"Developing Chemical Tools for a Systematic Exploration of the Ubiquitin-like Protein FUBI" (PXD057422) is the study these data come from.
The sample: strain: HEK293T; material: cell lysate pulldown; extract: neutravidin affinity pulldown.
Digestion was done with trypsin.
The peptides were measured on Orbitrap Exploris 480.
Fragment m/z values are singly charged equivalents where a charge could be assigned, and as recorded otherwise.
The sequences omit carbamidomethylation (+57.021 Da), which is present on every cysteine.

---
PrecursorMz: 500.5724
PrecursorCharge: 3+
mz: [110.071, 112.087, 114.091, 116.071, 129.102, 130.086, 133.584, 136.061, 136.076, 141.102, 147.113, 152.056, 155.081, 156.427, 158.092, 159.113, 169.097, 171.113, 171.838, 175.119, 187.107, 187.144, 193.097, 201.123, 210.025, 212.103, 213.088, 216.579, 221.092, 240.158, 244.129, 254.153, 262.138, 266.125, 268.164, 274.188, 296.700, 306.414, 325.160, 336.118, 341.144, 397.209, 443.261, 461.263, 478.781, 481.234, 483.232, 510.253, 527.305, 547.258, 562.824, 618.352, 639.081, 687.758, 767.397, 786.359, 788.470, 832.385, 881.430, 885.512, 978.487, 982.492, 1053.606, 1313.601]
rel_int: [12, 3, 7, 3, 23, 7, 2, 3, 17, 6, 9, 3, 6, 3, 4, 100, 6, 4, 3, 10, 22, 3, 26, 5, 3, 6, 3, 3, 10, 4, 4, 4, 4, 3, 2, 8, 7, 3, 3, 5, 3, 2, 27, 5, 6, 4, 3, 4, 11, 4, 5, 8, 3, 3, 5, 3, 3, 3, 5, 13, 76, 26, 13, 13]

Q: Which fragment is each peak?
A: {"147.113": "y1", "262.138": "y2", "510.253": "y4", "767.397": "y6", "881.430": "y7", "978.487": "y8", "547.258": "y9²⁺", "1313.601": "y11", "187.107": "b2", "244.129": "b3", "129.102": "y1-H2O", "130.086": "y1-NH3", "481.234": "y8-NH3²⁺", "169.097": "b2-H2O", "159.113": "a2", "193.097": "GY-CO internal", "212.103": "PN internal", "213.088": "DP internal", "221.092": "GY internal", "336.118": "GYD internal", "341.144": "PNE internal", "136.076": "immonium Y"}

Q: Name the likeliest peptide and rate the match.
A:
* SVGYDPNEKTFDK 99%

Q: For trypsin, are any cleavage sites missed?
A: Missed after K9; count 1.

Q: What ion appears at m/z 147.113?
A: m/z: 147.113 | Ion: y1 | Description: the last residue (K), charge 1+

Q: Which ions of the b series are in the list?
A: b2 and b3.

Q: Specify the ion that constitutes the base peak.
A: The ion a2 accounts for m/z 159.113: the first 2 residues (SV), charge 1+, minus CO.